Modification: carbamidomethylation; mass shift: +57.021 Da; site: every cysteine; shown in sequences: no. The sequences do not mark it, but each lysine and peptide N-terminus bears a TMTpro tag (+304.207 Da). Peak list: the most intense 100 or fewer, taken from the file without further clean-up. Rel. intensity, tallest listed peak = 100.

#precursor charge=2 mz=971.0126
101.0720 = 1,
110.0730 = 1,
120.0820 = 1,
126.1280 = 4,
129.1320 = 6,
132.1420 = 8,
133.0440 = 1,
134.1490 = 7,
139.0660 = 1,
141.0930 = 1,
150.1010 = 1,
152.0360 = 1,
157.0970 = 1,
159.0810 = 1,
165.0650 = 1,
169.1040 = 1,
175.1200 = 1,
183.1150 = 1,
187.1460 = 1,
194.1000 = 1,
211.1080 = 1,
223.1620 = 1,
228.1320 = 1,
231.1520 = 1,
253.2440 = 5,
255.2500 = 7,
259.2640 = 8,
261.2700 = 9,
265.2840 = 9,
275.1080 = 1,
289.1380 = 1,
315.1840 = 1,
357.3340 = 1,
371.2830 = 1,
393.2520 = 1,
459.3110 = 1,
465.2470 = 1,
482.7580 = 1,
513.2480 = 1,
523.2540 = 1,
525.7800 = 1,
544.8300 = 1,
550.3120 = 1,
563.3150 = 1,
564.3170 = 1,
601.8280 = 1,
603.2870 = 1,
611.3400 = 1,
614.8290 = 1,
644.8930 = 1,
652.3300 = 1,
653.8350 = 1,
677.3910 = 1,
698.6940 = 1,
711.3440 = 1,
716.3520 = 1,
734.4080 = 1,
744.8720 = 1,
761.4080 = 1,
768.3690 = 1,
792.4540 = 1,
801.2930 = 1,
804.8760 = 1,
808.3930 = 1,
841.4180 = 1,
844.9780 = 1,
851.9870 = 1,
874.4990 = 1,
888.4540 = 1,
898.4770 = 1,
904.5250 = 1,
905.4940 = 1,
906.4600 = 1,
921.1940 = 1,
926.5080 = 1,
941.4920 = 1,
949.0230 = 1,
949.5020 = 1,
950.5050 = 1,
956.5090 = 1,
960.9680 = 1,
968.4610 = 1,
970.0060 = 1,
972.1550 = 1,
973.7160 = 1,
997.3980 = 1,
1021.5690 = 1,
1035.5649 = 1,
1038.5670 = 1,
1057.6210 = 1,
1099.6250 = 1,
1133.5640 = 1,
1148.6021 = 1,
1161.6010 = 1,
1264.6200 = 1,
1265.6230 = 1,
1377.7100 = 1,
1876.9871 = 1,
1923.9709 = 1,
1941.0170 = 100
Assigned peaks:
175.1200  y1
1035.5649  y10
1264.6200  y13
1377.7100  y14
465.2470  b1
564.3170  b2
677.3910  b3
734.4080  b4
906.4600  b6
761.4080  y7-NH3
1133.5640  y11-NH3
888.4540  b6-H2O
1941.0170  parent
120.0820  imm(F)
133.0440  imm(C(cam))
126.1280  tag reporter
129.1320  tag reporter
132.1420  tag reporter
134.1490  tag reporter
1265.6230  y13 M+1
Call: CVIGGDGSLTGANIFR
Match confidence: toss-up, 60%
Close rivals: something unlisted - toss-up, 40%
Neutral mass: 1940.011 Da

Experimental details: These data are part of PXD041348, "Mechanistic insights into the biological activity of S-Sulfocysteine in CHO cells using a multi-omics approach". Species sampled: Cricetulus griseus. Sample details: run type: fraction series; strain: CHO-K1 GS; material: cells; extract: tryptic peptides, high pH reversed-phase fraction; fraction: fraction 3. The enzyme used for digestion was trypsin. Instrument: timsTOF Pro.